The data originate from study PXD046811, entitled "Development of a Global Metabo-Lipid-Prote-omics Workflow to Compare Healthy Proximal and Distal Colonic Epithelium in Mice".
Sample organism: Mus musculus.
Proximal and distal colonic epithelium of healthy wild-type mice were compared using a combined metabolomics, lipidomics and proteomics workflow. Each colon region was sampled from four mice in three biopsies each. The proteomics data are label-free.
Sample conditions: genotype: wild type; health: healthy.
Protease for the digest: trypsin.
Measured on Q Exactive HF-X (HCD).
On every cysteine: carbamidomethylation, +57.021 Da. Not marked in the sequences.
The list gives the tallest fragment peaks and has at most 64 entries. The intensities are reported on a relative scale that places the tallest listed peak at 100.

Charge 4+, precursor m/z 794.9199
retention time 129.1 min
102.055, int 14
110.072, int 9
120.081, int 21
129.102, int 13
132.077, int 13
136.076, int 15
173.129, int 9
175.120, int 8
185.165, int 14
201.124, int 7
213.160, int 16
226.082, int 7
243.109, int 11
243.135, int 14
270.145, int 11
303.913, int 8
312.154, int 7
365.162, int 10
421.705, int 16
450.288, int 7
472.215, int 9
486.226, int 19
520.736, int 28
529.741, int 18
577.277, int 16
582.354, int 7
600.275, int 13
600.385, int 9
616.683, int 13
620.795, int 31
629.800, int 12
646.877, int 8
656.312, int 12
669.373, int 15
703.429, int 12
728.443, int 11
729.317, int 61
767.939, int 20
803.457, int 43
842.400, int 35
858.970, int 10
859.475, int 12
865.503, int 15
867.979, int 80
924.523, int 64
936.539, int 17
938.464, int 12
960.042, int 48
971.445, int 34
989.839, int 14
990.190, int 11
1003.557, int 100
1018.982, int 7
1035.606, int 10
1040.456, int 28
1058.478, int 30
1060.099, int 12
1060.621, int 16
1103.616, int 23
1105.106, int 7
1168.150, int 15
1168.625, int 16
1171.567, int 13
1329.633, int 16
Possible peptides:
1. RAEDQELESLSAIEAELEKVAHQLQALR: 99%
Modified residues: none; Intensity explained: 77%; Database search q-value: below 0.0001; Organism: Mus musculus; Observed mass: 3175.650 Da
Fragment matches:
  1003.557 y18^2+
  867.979 y15^2+
  924.523 y16^2+
  729.317 b6
  960.042 y17^2+
  803.457 y14^2+
  842.400 b7
  971.445 b8
  620.795 b11-H2O^2+
  1058.478 b9
  520.736 b9-H2O^2+
  1103.616 y20^2+
  767.939 y13^2+
  486.226 b8^2+
  529.741 b9^2+
  936.539 y8
  421.705 b7^2+
  577.277 b10-H2O^2+
  1329.633 b12
  865.503 y7
  669.373 y18^3+
  102.055 immonium E
  243.135 internal EL
  1171.567 b10
  600.275 b5
  616.683 y16^3+
  629.800 b11^2+
  656.312 b12-H2O^2+
  1060.099 y19^2+
  859.475 y15-H2O^2+ M+1
  728.443 y6
  365.162 b6^2+
  1035.606 y9
  858.970 y15-H2O^2+
  173.129 internal SL-CO
  600.385 y5
  110.072 immonium H
  472.215 b4
  175.120 y1
  646.877 y11^2+
  582.354 y10^2+
  201.124 internal SL